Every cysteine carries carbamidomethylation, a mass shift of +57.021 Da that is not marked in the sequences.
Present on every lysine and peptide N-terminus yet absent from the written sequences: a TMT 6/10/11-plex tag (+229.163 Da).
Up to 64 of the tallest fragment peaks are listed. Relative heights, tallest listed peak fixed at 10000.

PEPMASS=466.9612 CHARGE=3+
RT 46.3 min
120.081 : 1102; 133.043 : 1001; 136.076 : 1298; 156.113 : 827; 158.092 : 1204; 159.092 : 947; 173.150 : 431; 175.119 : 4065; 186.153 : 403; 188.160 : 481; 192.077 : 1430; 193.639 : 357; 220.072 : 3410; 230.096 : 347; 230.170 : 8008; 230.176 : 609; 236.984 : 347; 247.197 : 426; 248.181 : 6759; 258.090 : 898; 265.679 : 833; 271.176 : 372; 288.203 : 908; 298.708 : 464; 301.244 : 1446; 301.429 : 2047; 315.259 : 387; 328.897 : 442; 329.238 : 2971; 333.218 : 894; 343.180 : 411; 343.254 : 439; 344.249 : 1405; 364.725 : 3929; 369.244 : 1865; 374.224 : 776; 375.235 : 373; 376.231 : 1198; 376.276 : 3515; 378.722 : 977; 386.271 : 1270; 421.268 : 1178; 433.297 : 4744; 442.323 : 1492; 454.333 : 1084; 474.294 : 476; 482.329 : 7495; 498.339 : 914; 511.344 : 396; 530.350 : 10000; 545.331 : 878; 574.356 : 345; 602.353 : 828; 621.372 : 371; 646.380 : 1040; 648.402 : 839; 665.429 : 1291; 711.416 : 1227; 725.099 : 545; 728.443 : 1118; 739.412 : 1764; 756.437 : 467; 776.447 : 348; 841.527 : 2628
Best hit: RIPCIPGK
Reliability: 99%
Modifications: only the fixed ones; Formula: C57[13C]8H113N15[15N]2O14S; Error: +2.5 ppm; Backbone bonds with an ion: 6 of 7; Protein: SANT and BTB domain regulator of class switch recombination (Sanbr, Q68FF0); Protein positions: 341-348; Protein's organism: Mus musculus; Measured neutral mass: 1397.862 Da; Order taken from the database: I2-P3
Ion assignments:
m/z 530.350: y3
m/z 230.170: intact tag
m/z 482.329: b2-NH3
m/z 433.297: y2
m/z 376.276: y1
m/z 739.412: b4-NH3
m/z 386.271: b1
m/z 728.443: a4
m/z 133.043: imm. C(cam)
m/z 378.722: b4²⁺
m/z 265.679: y3²⁺
m/z 756.437: b4
m/z 298.708: b3²⁺
m/z 193.639: b1²⁺

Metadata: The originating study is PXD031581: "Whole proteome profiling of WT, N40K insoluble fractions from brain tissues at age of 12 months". The origin of the sample is Mus musculus. The sample: run type: fraction series; material: hippocampus; time: 12 months of age; extract: RIPA-insoluble fraction (8 M urea, 2% SDS); tmt mix: wild type and N40K transgenic; fraction: 28. Digested with trypsin. These are HCD spectra acquired on Q Exactive HF.